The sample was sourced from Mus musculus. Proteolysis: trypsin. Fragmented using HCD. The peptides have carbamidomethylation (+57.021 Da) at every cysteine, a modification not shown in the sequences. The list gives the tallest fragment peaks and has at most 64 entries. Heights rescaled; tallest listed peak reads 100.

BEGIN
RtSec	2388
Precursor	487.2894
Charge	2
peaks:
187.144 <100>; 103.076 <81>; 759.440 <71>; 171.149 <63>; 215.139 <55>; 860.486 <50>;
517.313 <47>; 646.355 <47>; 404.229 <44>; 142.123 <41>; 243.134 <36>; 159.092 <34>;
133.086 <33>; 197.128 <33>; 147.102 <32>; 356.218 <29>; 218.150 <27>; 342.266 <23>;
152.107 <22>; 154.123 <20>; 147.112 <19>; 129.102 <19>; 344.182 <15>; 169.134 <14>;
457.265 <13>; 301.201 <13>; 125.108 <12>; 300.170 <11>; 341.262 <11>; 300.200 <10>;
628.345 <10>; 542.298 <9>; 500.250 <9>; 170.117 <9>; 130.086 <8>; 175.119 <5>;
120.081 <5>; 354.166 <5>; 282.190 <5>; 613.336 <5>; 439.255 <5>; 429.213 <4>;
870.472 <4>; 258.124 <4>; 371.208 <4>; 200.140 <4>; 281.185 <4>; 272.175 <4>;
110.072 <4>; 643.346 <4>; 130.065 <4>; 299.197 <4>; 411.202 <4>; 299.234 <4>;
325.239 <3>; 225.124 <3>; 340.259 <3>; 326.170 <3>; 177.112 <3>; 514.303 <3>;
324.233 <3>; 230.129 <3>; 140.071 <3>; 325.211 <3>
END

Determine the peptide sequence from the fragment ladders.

Given a precursor m/z of 487.2894 and a charge of 2+, the neutral mass equals 972.564 Da.

y series (read from the C-terminus; start 19.018, water plus a proton):
y1 147.112: +128.094 = K
y2 218.150: +71.038 = A
y3 404.229: +186.079 = W
y4 517.313: +113.084 = L/I
y5 646.355: +129.042 = E
y6 759.440: +113.085 = L/I
y7 860.486: +101.046 = T
Last y -> MH+ (whole peptide): 113.09 = L/I

Here is the b series, read from the N-terminus and starting from a proton (1.007):
b2 215.139: +214.132 = maybe L/I + T; order not shown
b4 457.265: +242.126 = maybe E + L/I, or K + N; order not shown

Peptide match LTLELWAK; calc. mass 972.564 Da. Telling L from I takes more than these masses.

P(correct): 99%
Peak identities: y1-H2O at 129.102, y1-NH3 at 130.086, y1 at 147.112, imm W at 159.092, a2 at 187.144, b2-H2O at 197.128, y2-H2O at 200.140, b2 at 215.139, y2 at 218.150, internal LE-H2O at 225.124, internal WA-CO at 230.129, internal LE at 243.134, internal WA at 258.124, internal LW-CO at 272.175, internal LW at 300.170, internal TLE-H2O at 326.170, internal TLE at 344.182, internal LEL at 356.218, internal LWA at 371.208, y3 at 404.229, internal ELW-H2O at 411.202, internal ELW at 429.213, b4-H2O at 439.255, b4 at 457.265, internal ELWA at 500.250, y4 at 517.313, internal LELW at 542.298, y5-H2O at 628.345, y5 at 646.355, y6 at 759.440, y7 at 860.486